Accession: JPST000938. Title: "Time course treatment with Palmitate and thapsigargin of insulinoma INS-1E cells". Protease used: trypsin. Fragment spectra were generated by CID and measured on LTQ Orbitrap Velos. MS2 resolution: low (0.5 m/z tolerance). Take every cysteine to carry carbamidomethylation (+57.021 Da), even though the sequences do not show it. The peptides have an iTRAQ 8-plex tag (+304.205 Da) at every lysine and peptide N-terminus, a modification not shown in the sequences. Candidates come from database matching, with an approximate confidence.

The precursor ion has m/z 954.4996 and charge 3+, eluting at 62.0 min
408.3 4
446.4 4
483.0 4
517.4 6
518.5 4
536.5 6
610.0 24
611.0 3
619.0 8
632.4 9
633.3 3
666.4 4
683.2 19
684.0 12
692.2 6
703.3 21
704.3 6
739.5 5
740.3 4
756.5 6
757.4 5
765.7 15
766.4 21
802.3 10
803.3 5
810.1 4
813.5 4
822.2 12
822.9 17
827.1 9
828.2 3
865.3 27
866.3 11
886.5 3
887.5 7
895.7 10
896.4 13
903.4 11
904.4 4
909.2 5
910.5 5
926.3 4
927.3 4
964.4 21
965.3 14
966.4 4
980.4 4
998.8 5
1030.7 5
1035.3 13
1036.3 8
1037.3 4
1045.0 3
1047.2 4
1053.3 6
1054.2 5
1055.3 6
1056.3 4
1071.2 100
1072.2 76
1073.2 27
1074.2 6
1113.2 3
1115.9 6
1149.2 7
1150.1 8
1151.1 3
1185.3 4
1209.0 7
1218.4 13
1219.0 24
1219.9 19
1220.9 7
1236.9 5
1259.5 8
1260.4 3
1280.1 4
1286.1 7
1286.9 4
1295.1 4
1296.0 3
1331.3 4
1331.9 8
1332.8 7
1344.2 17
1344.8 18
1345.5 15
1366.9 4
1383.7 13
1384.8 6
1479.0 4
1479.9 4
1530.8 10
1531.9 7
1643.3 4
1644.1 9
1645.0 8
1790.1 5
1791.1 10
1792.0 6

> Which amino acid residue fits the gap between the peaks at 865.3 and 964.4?
Subtraction gives 99.1, which matches the residue mass of valine (V) (99.1).

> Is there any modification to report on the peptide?
The answer is yes: oxidation on M13.

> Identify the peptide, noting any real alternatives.
1) FQDAVVANSFFIM[Oxidation]PATVADATAVR (prob. 99%)

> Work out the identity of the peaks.
- y12 2+, 610.0
- y6, 632.4
- y6 iso1, 633.3
- y13 2+, 666.4
- y7, 703.3
- y7 iso1, 704.3
- b11 2+, 765.7
- b4, 766.4
- y8, 802.3
- y8 iso1, 803.3
- b12 2+, 822.9
- b5, 865.3
- b5 iso1, 866.3
- b13 2+, 896.4
- y9, 903.4
- y9 iso1, 904.4
- b6, 964.4
- b6 iso1, 965.3
- y19 2+, 998.8
- b7, 1035.3
- b7 iso1, 1036.3
- y11 or b17-H2O 2+, 1071.2
- y12 or b9-H2O, 1218.4
- b23 2+, 1344.2
- b10, 1383.7
- b10 iso1, 1384.8
- b11, 1530.8
- b11 iso1, 1531.9

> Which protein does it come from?
E3 ubiquitin-protein ligase UBR4 (Ubr4, Q2TL32, Rattus norvegicus), residues 273 to 296; number of other genes with the same peptide: 1.